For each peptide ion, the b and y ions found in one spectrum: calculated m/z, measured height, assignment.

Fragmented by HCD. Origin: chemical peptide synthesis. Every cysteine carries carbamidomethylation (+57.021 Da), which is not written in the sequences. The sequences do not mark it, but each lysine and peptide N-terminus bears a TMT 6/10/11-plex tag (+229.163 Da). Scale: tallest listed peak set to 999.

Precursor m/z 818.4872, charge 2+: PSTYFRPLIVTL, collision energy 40
* 132.102: 80 [y1+]
* 233.150: 370 [y2+]
* 327.223: 60 [b1+]
* 414.255: 220 [b2+]
* 491.271: 350 [b6++]
* 515.303: 430 [b3+]
* 539.798: 80 [b7++]
* 596.340: 360 [b8++]
* 652.882: 310 [b9++]
* 678.366: 999 [b4+]
* 702.416: 180 [b10++]
* 752.940: 80 [b11++]
* 811.540: 80 [y7+]
* 825.434: 320 [b5+]
* 958.608: 70 [y8+]
* 1121.672: 120 [y9+]
* 1222.719: 100 [y10+]
* 1304.756: 50 [b9+]
* 1309.751: 150 [y11+]

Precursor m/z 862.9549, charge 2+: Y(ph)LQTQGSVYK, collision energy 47
* 376.276: 480 [y1+]
* 473.200: 999 [b1+]
* 539.339: 320 [y2+]
* 586.284: 280 [b2+]
* 638.407: 70 [y3+]
* 714.343: 230 [b3+]
* 725.440: 40 [y4+]
* 782.461: 70 [y5+]
* 815.390: 40 [b4+]
* 910.520: 20 [y6+]
* 943.449: 30 [b5+]
* 1000.470: 20 [b6+]
* 1011.567: 20 [y7+]
* 1087.502: 10 [b7+]

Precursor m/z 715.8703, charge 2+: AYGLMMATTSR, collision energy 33
* 175.119: 549 [y1+]
* 262.151: 140 [y2+]
* 301.207: 999 [b1+]
* 363.199: 90 [y3+]
* 464.271: 360 [b2+]
* 521.292: 310 [b3+]
* 535.283: 130 [y5+]
* 634.376: 509 [b4+]
* 666.324: 180 [y6+]
* 765.417: 859 [b5+]
* 797.364: 240 [y7+]
* 896.457: 390 [b6+]
* 910.448: 100 [y8+]
* 967.470: 779 [y9+]
* 1068.542: 220 [b8+]
* 1130.533: 639 [y10+]
* 1169.590: 60 [b9+]

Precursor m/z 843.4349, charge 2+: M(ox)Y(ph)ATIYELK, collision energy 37
* 376.276: 999 [y1+]
* 377.206: 160 [b1+]
* 489.360: 799 [y2+]
* 618.402: 400 [y3+]
* 620.235: 60 [b2+]
* 691.272: 80 [b3+]
* 781.466: 719 [y4+]
* 792.320: 100 [b4+]
* 894.550: 360 [y5+]
* 905.404: 60 [b5+]
* 995.597: 220 [y6+]
* 1066.635: 170 [y7+]
* 1197.510: 70 [b7+]
* 1309.664: 120 [y8+]

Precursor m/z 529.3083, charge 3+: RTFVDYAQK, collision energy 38
* 193.639: 20 [b1++]
* 244.163: 60 [b2++]
* 252.671: 10 [y2++]
* 317.697: 30 [b3++]
* 367.232: 30 [b4++]
* 376.276: 220 [y1+]
* 386.271: 10 [b1+]
* 424.745: 999 [b5++]
* 504.334: 240 [y2+]
* 506.277: 110 [b6++]
* 541.795: 70 [b7++]
* 550.303: 10 [y7++]
* 575.371: 180 [y3+]
* 605.825: 30 [b8++]
* 634.387: 10 [b3+]
* 733.456: 10 [b4+]
* 738.435: 170 [y4+]
* 848.483: 80 [b5+]
* 853.462: 30 [y5+]
* 1011.546: 20 [b6+]
* 1082.583: 20 [b7+]

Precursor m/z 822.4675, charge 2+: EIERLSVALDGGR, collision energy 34
* 175.119: 260 [y1+]
* 232.140: 20 [y2+]
* 289.162: 999 [y3+]
* 359.213: 210 [b1+]
* 404.189: 30 [y4+]
* 472.297: 110 [b2+]
* 479.282: 20 [b6++]
* 517.273: 20 [y5+]
* 522.301: 70 [y10++]
* 528.816: 20 [b7++]
* 564.335: 40 [b8++]
* 586.823: 20 [y11++]
* 588.310: 40 [y6+]
* 601.339: 110 [b3+]
* 620.877: 20 [b9++]
* 643.365: 110 [y12++]
* 678.390: 180 [b10++]
* 687.378: 30 [y7+]
* 706.901: 20 [b11++]
* 735.412: 60 [b12++]
* 757.441: 50 [b4+]
* 774.410: 60 [y8+]
* 887.495: 90 [y9+]
* 957.557: 20 [b6+]
* 1043.596: 20 [y10+]
* 1056.625: 20 [b7+]
* 1127.662: 40 [b8+]
* 1240.746: 30 [b9+]
* 1355.773: 350 [b10+]
* 1412.795: 20 [b11+]

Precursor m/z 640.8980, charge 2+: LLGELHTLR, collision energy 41
* 175.119: 999 [y1+]
* 288.203: 130 [y2+]
* 343.254: 480 [b1+]
* 389.251: 60 [y3+]
* 413.233: 30 [y7++]
* 446.776: 140 [b6++]
* 456.338: 190 [b2+]
* 497.300: 90 [b7++]
* 513.360: 170 [b3+]
* 526.310: 100 [y4+]
* 639.394: 250 [y5+]
* 642.402: 929 [b4+]
* 755.486: 719 [b5+]
* 825.458: 200 [y7+]
* 892.545: 80 [b6+]
* 938.542: 240 [y8+]
* 993.593: 30 [b7+]

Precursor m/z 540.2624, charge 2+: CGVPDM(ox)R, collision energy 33
* 175.119: 60 [y1+]
* 322.154: 599 [y2+]
* 390.201: 50 [b1+]
* 447.222: 20 [b2+]
* 534.234: 20 [y4+]
* 546.291: 240 [b3+]
* 690.324: 10 [y6+]
* 758.370: 999 [b5+]
* 905.406: 10 [b6+]

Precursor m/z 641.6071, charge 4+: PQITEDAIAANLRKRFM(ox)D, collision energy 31
* 455.282: 999 [b2+]
* 550.982: 500 [y12+++]
* 568.366: 999 [b3+]
* 669.413: 500 [b4+]
* 913.483: 500 [b6+]
* 984.520: 500 [b7+]

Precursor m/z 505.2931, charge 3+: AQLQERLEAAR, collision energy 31
* 175.119: 549 [y1+]
* 246.156: 50 [y2+]
* 280.164: 20 [y5++]
* 301.207: 80 [b1+]
* 317.193: 320 [y3+]
* 358.214: 300 [y6++]
* 422.735: 40 [y7++]
* 429.266: 440 [b2+]
* 446.236: 230 [y4+]
* 478.280: 260 [b6++]
* 486.765: 30 [y8++]
* 534.822: 50 [b7++]
* 542.350: 320 [b3+]
* 543.307: 50 [y9++]
* 559.320: 330 [y5+]
* 599.343: 589 [b8++]
* 607.336: 130 [y10++]
* 634.862: 589 [b9++]
* 670.380: 999 [b10++]
* 715.421: 10 [y6+]
* 799.451: 160 [b5+]

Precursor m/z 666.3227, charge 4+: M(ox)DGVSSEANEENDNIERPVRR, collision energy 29
* 175.119: 170 [y1+]
* 520.310: 100 [y8++]
* 547.608: 250 [y13+++]
* 549.254: 280 [b3+]
* 571.287: 250 [y14+++]
* 634.845: 569 [y10++]
* 648.322: 779 [b4+]
* 672.323: 200 [y17+++]
* 699.366: 799 [y11++]
* 735.354: 490 [b5+]
* 763.887: 649 [y12++]
* 820.909: 999 [y13++]
* 822.386: 270 [b6+]
* 856.427: 819 [y14++]
* 920.948: 310 [y15++]
* 951.429: 260 [b7+]
* 964.464: 190 [y16++]
* 1007.980: 250 [y17++]
* 1022.466: 210 [b8+]

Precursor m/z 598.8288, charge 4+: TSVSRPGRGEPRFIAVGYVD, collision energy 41
* 134.045: 999 [y1+]
* 233.113: 749 [y2+]
* 331.218: 310 [b1+]
* 357.547: 80 [b8+++]
* 380.729: 500 [b5++]
* 418.250: 679 [b2+]
* 419.568: 230 [b10+++]
* 457.766: 160 [b7++]
* 503.953: 410 [b12+++]
* 517.318: 619 [b3+]
* 535.817: 140 [b8++]
* 552.976: 270 [b13+++]
* 564.328: 120 [b9++]
* 590.671: 470 [b14+++]
* 604.350: 360 [b4+]
* 614.350: 549 [b15+++]
* 628.849: 490 [b10++]
* 647.372: 430 [b16+++]
* 666.380: 579 [b17+++]
* 677.375: 170 [b11++]
* 988.029: 140 [y18++]

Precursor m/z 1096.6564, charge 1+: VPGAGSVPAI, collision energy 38
* 203.139: 20 [y2+]
* 300.192: 180 [y3+]
* 329.239: 999 [b1+]
* 399.260: 30 [y4+]
* 426.291: 30 [b2+]
* 483.313: 70 [b3+]
* 554.350: 80 [b4+]
* 611.371: 110 [b5+]
* 698.403: 410 [b6+]
* 768.425: 30 [y9+]
* 797.472: 90 [b7+]